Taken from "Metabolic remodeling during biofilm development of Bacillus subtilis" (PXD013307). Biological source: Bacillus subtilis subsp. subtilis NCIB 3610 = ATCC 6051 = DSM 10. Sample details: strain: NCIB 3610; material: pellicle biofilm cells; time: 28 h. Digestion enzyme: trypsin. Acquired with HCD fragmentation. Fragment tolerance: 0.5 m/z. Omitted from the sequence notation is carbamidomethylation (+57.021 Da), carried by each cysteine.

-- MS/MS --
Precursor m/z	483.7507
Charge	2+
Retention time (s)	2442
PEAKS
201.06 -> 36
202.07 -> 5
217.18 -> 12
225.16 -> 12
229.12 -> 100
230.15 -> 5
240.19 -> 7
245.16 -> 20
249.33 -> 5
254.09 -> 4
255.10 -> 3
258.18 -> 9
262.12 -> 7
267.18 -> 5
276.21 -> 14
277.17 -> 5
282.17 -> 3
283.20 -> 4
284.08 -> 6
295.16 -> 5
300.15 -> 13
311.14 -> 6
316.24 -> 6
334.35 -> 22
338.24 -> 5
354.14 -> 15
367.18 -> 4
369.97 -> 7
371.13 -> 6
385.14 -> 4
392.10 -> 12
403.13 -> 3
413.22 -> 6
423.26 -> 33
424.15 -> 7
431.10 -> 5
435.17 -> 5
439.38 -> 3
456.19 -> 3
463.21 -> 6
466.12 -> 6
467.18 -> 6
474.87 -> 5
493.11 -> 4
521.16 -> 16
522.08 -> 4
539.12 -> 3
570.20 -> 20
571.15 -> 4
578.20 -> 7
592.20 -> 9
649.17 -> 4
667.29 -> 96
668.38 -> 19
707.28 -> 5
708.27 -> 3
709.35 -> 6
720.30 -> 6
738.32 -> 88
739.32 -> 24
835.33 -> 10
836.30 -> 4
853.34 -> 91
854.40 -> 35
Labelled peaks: 229.12 (b2), 667.29 (y5), 853.34 (y7), 738.32 (y6), 201.06 (a2), 854.40 (y7 iso1), 423.26 (y3), 739.32 (y6 iso1), 334.35 (y5^2), 570.20 (y4), 668.38 (y5 iso1), 276.21 (y2), 300.15 (b3), 835.33 (y7-18), 258.18 (y2-18), 424.15 (y3 iso1), 720.30 (y6-18), 571.15 (y4 iso1), 282.17 (b3-18)
Top candidate: IDAPFFEK [0.99]
Mass error: +1.0 ppm; Intensity explained: 69%; Cleavages seen: 6 of 7; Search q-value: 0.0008; Species: Bacillus subtilis; Order not fixed by the main ion series: E7-K8